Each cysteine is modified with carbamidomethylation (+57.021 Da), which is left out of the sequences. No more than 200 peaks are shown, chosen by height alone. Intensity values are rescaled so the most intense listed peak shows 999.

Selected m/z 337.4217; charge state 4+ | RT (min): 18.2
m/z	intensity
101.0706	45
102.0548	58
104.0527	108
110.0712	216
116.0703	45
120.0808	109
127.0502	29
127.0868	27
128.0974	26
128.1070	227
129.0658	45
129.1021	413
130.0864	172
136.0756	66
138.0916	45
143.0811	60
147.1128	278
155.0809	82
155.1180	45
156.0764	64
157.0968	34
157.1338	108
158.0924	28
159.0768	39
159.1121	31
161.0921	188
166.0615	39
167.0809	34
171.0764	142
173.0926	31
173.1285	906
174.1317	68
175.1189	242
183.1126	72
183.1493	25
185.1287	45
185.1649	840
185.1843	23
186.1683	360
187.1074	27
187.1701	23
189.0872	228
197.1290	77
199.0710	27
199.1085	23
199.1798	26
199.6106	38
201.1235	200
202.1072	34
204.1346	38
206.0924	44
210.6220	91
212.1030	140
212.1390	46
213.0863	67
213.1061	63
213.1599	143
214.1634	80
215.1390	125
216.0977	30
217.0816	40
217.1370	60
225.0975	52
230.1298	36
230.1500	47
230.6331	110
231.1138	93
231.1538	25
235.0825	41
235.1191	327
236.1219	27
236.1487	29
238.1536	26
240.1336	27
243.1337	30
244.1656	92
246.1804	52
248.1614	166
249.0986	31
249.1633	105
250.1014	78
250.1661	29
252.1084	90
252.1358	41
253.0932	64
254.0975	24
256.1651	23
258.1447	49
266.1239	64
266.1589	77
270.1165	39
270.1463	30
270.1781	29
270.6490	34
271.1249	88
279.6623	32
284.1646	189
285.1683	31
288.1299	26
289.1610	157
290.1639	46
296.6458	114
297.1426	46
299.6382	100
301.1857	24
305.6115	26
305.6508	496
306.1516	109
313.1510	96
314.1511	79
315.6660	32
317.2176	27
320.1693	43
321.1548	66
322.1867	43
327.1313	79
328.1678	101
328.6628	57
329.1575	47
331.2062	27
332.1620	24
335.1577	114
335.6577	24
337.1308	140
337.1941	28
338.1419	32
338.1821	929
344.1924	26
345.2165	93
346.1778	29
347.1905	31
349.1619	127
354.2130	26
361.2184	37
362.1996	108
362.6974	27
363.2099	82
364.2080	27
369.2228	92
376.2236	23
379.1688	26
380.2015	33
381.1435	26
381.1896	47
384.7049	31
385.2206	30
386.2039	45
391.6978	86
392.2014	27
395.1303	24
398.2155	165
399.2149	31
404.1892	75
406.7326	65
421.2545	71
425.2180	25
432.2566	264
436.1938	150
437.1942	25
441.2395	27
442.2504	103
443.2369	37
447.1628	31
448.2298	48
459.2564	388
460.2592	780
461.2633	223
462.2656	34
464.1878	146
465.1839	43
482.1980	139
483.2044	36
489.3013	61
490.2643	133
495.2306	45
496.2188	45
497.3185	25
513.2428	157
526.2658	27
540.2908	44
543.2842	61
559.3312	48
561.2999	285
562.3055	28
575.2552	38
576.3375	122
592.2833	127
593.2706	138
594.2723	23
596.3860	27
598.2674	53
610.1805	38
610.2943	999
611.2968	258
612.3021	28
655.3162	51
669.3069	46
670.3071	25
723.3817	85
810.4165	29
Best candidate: PHNVMIDHQQK
Est. probability: 90%
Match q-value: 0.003 | Neutral mass: 1345.658 Da | Order not fixed by the main ion series: P1-H2, H8-Q9
Assignments: 147.1128 is y1; 138.0916 is y2(2+); 540.2908 is y4; 270.6490 is y4(2+); 655.3162 is y5; 384.7049 is y6(2+); 235.1191 is b2; 349.1619 is b3; 448.2298 is b4; 129.1021 is y1-18; 130.0864 is y1-17; 258.1447 is y2-17; 385.2206 is y3-18; 386.2039 is y3-17; 101.0706 is immonium Q; 104.0527 is immonium M; 110.0712 is immonium H; 236.1219 is b2 M+1

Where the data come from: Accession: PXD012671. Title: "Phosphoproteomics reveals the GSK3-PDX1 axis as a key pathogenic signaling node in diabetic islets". Organisms in this study: Homo sapiens and Mus musculus. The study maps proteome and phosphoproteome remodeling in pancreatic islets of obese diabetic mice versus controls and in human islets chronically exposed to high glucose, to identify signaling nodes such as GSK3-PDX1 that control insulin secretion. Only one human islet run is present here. Conditions of this sample: material: pancreatic islets. The protease here was trypsin. MS instrument: Q Exactive | fragmentation: HCD.